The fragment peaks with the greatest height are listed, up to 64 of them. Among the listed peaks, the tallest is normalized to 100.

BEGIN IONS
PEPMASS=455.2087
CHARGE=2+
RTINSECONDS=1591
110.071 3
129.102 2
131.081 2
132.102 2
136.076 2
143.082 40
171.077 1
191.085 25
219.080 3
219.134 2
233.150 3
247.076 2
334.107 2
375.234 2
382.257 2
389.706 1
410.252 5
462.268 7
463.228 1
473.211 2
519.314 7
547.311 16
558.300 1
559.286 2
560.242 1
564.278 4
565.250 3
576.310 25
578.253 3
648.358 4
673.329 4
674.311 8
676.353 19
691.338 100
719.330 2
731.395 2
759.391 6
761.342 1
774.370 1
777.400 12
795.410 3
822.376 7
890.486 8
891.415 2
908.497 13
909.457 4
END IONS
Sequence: SMDNSRSL (confidence 99%)
Modifications: none
Calculated mass: 908.4022 Da
Error: +0.7 ppm
Explained intensity: 53%
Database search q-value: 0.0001
Observed mass: 908.403 Da
Interpreted peaks:
691.34 y6
191.09 a2
576.31 y5
674.31 y6-NH3
462.27 y4
822.38 y7
673.33 y6-H2O
219.08 b2
334.11 b3
375.23 y3
473.21 DNSR internal
132.10 y1
247.08 MD internal
219.13 y2
559.29 y5-NH3
558.30 y5-H2O
Probable second peptide in the scan: RPGVHETL, charge 2, m/z 454.75; its peaks: y2 233.15, b4 410.25, b5 547.31, b6 676.35, b7 777.40

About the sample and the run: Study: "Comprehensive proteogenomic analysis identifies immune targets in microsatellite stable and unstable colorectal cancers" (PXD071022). The origin of the sample is Homo sapiens. Sample conditions: material: primary tumor tissue (colon); clinical group: colorectal adenocarcinoma; extract: HLA class I peptides (W6/32 immunoprecipitation). No protease was used to prepare these peptides. Data acquired on Orbitrap Ascend.